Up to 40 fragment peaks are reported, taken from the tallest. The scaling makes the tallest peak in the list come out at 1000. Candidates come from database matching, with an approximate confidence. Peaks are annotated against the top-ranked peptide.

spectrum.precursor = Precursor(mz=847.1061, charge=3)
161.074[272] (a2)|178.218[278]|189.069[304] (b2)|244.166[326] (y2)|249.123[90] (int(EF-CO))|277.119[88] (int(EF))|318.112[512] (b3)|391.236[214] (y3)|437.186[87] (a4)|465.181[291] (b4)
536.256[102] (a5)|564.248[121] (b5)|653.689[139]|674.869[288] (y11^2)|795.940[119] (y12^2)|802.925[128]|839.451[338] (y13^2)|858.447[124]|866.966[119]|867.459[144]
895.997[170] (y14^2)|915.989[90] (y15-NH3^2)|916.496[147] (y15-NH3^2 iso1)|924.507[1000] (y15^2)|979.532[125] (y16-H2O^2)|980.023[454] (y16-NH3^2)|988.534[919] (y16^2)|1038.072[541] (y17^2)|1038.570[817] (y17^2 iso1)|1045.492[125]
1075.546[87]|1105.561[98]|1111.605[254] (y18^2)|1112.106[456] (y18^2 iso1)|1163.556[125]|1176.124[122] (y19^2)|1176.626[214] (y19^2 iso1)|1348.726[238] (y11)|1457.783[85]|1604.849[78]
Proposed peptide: GMEFVQGLSK[+114.0429]PGRPHQWVFPK (near certain, 99%)
Molecular formula: C117H175N33O29S | Theoretical neutral mass: 2538.2954 Da | Share of listed intensity explained: 85% | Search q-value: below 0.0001 | Protein: E3 ubiquitin-protein ligase RNF213 (RNF213, Q63HN8) | Taxon: Homo sapiens | Precursor neutral mass: 2538.296 Da | Residues whose order the peaks leave open: G1-M2, P11-V18, P20-K21

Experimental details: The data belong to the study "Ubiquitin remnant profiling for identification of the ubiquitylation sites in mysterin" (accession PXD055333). organism=Homo sapiens. Sample details: strain: HEK293T; material: cells; genotype: mysterin RING finger mutant (H4014N) overexpression; extract: K-ε-GG ubiquitin remnant peptide enrichment. Protease for the digest: trypsin. Instrument and fragmentation method: Orbitrap Fusion Lumos, HCD.